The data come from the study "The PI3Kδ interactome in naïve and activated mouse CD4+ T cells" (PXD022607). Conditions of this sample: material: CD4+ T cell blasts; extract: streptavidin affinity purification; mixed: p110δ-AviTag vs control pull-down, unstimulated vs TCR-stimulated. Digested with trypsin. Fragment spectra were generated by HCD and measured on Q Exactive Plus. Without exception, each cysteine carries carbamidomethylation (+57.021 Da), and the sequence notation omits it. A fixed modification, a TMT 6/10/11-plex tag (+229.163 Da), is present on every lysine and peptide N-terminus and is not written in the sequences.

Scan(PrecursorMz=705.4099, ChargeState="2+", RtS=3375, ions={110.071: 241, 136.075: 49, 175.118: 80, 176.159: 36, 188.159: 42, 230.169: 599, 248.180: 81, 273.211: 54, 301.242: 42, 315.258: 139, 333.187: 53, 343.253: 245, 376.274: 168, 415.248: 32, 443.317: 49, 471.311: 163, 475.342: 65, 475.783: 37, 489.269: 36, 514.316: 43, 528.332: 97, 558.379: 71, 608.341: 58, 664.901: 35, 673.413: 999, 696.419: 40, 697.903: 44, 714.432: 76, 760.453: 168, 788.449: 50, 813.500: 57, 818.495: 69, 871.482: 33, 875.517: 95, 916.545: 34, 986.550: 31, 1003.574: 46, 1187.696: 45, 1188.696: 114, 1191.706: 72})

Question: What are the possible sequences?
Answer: LQGPYM[Oxidation]VK [0.99]

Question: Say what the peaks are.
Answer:
* 376.27 = y1
* 475.34 = y2
* 343.25 = b1
* 471.31 = b2
* 528.33 = b3
* 788.45 = b5
* 558.38 = y3-CH4SO
* 818.50 = y5-CH4SO
* 875.52 = y6-CH4SO
* 1003.57 = y7-CH4SO
* 871.48 = b6-CH4SO
* 315.26 = a1
* 443.32 = a2
* 760.45 = a5
* 673.41 = precursor-CH4SO²⁺
* 136.08 = imm Y
* 230.17 = whole tag

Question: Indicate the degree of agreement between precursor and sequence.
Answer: Computed m/z 705.4150, giving -7.2 ppm error.

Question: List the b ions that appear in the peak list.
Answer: b1, b2, b3 and b5.